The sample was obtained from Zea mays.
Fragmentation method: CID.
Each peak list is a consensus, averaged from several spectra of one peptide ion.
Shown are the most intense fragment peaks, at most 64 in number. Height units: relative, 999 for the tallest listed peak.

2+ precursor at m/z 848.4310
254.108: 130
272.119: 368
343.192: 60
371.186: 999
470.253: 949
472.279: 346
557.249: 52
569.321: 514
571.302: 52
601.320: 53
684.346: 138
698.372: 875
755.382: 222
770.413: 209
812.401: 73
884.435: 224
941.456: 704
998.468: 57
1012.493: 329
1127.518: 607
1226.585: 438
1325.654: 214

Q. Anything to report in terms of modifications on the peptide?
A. Yes, the peptide has acetylation on the N-terminus.

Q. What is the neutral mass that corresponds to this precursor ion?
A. Evaluating 2 × (m/z − 1.00728) gives 1694.847 Da.

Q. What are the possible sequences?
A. [Acetyl]-ASAVVVDAGDAPEPTVR (99%)

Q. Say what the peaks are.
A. {"254.108": "b3-H2O", "272.119": "b3", "343.192": "a4", "371.186": "b4", "470.253": "b5", "472.279": "y4", "569.321": "b6", "601.320": "y5", "684.346": "b7", "698.372": "y6", "755.382": "b8", "812.401": "b9", "884.435": "y8", "941.456": "y9", "998.468": "b11", "1012.493": "y10", "1127.518": "y11", "1226.585": "y12", "1325.654": "y13"}

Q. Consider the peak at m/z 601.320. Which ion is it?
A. m/z 601.320 is identified as y5, representing the last 5 residues (EPTVR), charge 1+.

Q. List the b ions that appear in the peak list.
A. b3, b4, b5, b6, b7, b8, b9 and b11.

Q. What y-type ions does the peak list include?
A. y4, y5, y6, y8, y9, y10, y11, y12 and y13.